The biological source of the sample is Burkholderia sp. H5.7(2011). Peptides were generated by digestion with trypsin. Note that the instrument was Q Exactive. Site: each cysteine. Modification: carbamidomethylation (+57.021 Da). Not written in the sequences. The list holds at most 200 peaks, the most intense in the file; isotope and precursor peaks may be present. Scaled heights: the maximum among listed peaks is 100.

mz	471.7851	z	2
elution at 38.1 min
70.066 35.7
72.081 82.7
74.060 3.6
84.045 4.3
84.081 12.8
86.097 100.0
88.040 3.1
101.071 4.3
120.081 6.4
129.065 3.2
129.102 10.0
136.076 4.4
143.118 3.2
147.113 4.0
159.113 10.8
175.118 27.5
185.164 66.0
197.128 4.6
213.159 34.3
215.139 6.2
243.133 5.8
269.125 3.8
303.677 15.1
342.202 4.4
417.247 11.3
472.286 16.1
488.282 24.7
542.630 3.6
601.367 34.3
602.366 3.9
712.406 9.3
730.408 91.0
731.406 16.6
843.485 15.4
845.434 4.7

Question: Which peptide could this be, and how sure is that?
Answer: VLELALER - near certain

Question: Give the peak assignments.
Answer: {"72.081": "Imm-V", "84.045": "Imm-E-H2O", "86.097": "Imm-L/I", "175.118": "y1+", "185.164": "a2+", "213.159": "b2+", "215.139": "int LE-CO", "243.133": "int LE", "342.202": "b3+", "417.247": "y3+", "488.282": "y4+", "601.367": "y5+", "602.366": "y5+ isotope", "712.406": "y6-H2O+", "730.408": "y6+", "731.406": "y6+ isotope", "843.485": "y7+"}

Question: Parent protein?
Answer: Lon protease (lon, A0AA88Z565, Burkholderia cepacia), residues 768 to 775 (shared; other genes: 1).

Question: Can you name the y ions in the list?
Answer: y1, y3, y4, y5, y6 and y7.

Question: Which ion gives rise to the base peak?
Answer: The signal at m/z 86.097 corresponds to Imm-L/I, namely the immonium ion of leucine or isoleucine.